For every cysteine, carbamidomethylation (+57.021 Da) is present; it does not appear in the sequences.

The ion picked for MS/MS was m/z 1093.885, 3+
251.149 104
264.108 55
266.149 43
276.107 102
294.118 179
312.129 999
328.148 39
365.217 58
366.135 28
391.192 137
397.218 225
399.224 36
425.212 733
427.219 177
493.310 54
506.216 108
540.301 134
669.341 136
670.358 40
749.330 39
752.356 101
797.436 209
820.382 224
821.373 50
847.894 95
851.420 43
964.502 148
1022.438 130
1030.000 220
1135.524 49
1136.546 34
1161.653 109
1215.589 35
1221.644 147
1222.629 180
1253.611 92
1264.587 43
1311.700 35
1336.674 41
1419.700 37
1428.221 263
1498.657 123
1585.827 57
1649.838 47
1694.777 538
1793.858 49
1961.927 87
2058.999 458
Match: SSHLPTEVIEKPPAVPVSFEISDAKDDSER [very strong, 99%]
Mods: none
Monoisotopic mass: 3278.6307 Da
Matched intensity: 84%
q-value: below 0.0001
Precursor neutral mass: 3278.633 Da
Residues the ladder does not order: S1-H3, P5-E7, E10-K11, P13-A14, P16-V17, S18-F19, S22-D23, K25-D26, S28-R30
Ions assigned: HL internal 251.149, PPA internal 266.149, b(3)-H2O 294.118, b(3) 312.129, PTE internal 328.148, PPAV internal 365.217, y(3) 391.192, a(4) 397.218, b(4) 425.212, PTEV internal 427.219, y(4) 506.216, PTEVI internal 540.301, PTEVIE internal 669.341, y(6) 749.330, b(7) 752.356, y(7) 820.382, y(15)²⁺ 847.894, b(8) 851.420, b(9) 964.502, y(9) 1022.438, y(19)²⁺ 1030.000, y(10) 1135.524, b(11) 1221.644, y(11) 1264.587, y(26)-NH3²⁺ 1419.700, y(26)²⁺ 1428.221, y(13) 1498.657, b(15) 1585.827, y(15) 1694.777, y(16) 1793.858, y(18) 1961.927, y(19) 2058.999

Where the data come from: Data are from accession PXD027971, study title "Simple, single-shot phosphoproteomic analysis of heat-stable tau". The study covers Macaca mulatta and Rattus norvegicus. Conditions of this sample: material: dorsolateral prefrontal cortex; time: 15.5 years of age; age group: young; extract: heat-stable fraction, total lysate (unenriched). The protease here was trypsin. What were the spectra measured on? Q Exactive.